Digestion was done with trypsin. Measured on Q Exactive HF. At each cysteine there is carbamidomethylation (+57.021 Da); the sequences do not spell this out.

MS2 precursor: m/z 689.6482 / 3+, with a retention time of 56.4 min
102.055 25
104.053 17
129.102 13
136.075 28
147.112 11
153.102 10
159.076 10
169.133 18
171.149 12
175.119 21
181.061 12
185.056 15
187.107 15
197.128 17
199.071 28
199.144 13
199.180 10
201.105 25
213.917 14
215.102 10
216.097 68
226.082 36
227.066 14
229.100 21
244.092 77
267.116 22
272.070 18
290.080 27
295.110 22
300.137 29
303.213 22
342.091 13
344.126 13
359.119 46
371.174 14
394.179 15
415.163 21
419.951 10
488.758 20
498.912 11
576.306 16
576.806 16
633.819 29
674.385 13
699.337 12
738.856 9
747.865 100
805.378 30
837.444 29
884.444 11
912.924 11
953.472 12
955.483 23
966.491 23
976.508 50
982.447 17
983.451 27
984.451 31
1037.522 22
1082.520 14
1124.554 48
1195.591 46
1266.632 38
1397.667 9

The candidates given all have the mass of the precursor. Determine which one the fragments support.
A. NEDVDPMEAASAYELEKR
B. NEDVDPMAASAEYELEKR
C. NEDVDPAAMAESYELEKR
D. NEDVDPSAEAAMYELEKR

(B)

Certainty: 0.99
Matched peaks: 747.865 [y13 2+]; 244.092 [b2]; 216.097 [a2]; 1124.554 [y9]; 1195.591 [y10]; 359.119 [b3]; 1266.632 [y11]; 226.082 [b2-H2O]; 805.378 [y14 2+]; 633.819 [y11 2+]; 837.444 [y6]; 300.137 [int(PMA)]; 136.075 [imm. Y]; 201.105 [int(PM-CO)]; 102.055 [imm. E]; 966.491 [y7]; 1037.522 [y8]; 303.213 [y2]; 175.119 [y1]; 229.100 [int(PM)]; 415.163 [int(DPMA)]; 104.053 [imm. M]; 187.107 [int(DV-CO)]; 371.174 [int(PMAA)]; 227.066 [b2-NH3]; 674.385 [y5]; 344.126 [int(DPM)]; 342.091 [b3-NH3]; 699.337 [y12 2+]; 159.076 [int(AS)]; 215.102 [int(DV)]; 1397.667 [y12]; 738.856 [y13-H2O 2+]